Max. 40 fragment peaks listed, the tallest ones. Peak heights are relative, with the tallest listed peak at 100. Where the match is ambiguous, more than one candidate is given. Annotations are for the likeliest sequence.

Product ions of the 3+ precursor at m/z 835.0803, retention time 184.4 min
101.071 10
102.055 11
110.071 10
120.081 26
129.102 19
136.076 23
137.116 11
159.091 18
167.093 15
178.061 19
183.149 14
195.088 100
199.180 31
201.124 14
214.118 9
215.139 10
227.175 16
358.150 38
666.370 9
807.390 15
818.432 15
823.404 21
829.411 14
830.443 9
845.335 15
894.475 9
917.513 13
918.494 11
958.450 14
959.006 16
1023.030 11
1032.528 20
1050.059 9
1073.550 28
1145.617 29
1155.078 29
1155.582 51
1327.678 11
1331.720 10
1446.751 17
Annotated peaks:
- y7, 818.432
- y8, 917.513
- y9, 1032.528
- y10, 1145.617
- y12, 1331.720
- y12²⁺, 666.370
- y13, 1446.751
- y16²⁺, 894.475
- y19²⁺, 1023.030
- y20²⁺, 1073.550
- y21²⁺, 1155.078
- b2, 195.088
- b3, 358.150
- b8, 845.335
- a2, 167.093
- p-NH3³⁺, 829.411
- immonium E, 102.055
- immonium H, 110.071
- immonium Y, 136.076
- y21²⁺ 13C, 1155.582
Proposed peptide: GHYTEGAELVDSVLDVVRKEAES
How sure: confident, 99%
Other contenders: nothing close
Theoretical neutral mass: 2502.2238 Da
Error: -1.9 ppm
Share of listed intensity explained: 61%
Bond coverage: 11 of 22
Precursor neutral mass: 2502.219 Da
Stretches of unproven order: G1-H2, E5-A7, L9-V10, S12-V13, V17-S23

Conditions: The sample material stems from Homo sapiens. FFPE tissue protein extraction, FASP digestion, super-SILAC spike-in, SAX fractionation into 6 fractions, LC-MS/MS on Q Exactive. Sample conditions: material: FFPE prostate tissue; extract: whole cell protein extract; method: super-SILAC spike-in, SAX fractionation, Q Exactive. The spectra were recorded with HCD fragmentation.